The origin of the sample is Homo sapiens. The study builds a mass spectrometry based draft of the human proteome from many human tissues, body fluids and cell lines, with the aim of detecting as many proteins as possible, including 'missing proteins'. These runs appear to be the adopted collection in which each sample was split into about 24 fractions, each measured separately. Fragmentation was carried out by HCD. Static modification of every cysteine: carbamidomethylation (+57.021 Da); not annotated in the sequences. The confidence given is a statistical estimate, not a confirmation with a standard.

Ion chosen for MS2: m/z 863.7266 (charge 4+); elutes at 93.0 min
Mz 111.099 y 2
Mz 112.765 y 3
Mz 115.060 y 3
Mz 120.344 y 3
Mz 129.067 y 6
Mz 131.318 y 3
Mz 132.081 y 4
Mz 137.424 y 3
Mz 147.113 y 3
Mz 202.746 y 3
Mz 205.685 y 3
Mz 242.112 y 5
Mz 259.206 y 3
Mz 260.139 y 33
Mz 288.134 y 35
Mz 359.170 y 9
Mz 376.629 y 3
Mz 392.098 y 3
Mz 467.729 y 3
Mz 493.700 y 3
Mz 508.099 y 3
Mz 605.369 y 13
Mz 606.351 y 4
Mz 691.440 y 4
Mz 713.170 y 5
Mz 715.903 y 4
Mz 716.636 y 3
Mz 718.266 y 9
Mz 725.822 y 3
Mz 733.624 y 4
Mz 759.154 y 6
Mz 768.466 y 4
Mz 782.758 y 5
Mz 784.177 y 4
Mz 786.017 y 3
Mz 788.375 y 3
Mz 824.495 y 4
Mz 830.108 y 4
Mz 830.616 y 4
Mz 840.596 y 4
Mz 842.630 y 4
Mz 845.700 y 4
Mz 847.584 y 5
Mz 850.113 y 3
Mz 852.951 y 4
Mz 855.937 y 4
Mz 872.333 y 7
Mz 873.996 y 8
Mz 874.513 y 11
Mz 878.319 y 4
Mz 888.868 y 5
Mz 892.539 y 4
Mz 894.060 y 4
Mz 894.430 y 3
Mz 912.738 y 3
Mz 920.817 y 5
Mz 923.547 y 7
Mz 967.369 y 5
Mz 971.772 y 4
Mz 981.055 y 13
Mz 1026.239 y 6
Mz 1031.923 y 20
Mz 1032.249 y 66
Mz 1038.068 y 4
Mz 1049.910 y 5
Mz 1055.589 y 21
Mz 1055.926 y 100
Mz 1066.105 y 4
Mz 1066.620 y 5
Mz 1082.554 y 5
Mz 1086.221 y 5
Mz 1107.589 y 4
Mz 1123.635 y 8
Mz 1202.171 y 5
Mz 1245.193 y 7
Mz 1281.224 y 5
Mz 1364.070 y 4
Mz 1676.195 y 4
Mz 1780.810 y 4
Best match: TWAPERPLVGVN(+0.98)GLDVTSLRPFDLVIPFTIK
How sure: 0.85
Runners-up: none close
Formula: C162H255N39O44; Protein: Filamin-A (FLNA, P21333); Protein positions: 1770-1800; Species: Homo sapiens; Precursor neutral mass: 3450.877 Da
Identified fragments: 147.113 (y1), 605.369 (y5), 873.996 (y15++), 923.547 (y16++), 981.055 (y17++), 1066.105 (y19++), 1123.635 (y20++), 1031.923 (y28+++), 1055.589 (y29+++), 288.134 (b2), 359.170 (b3), 1107.589 (b10), 260.139 (a2), 1032.249 (y28+++ iso1)